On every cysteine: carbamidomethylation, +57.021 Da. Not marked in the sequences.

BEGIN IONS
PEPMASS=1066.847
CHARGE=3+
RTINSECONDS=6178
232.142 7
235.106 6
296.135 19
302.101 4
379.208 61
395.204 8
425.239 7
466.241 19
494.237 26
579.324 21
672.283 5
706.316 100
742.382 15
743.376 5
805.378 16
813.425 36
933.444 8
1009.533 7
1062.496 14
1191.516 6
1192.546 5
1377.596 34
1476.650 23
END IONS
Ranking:
* TGHVAIYAPVLDDEGAIVGEEEQVPDDFGR 99%
Chemical formula: C140H212N36O50; Theoretical neutral mass: 3197.5153 Da; Stretches of unproven order: T1-H3, P9-V10, L11-I17, G19-E20, P25-D26, G29-R30
Marked peaks:
706.316 y6
379.208 y3
813.425 b8
1377.596 y12
494.237 y4
1476.650 y13
579.324 b6
296.135 b3
466.241 b5
805.378 y7
742.382 b7
1062.496 y9
933.444 y8
395.204 b4
232.142 y2
1009.533 b10
425.239 internal PVLD
1191.516 y10
235.106 internal YA
302.101 internal DEG

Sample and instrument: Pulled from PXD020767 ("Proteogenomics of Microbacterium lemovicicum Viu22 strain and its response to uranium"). organism=Microbacterium sp. LEw-1055. Recorded for this sample: strain: Viu22. Digested with trypsin. MS instrument: Q Exactive HF.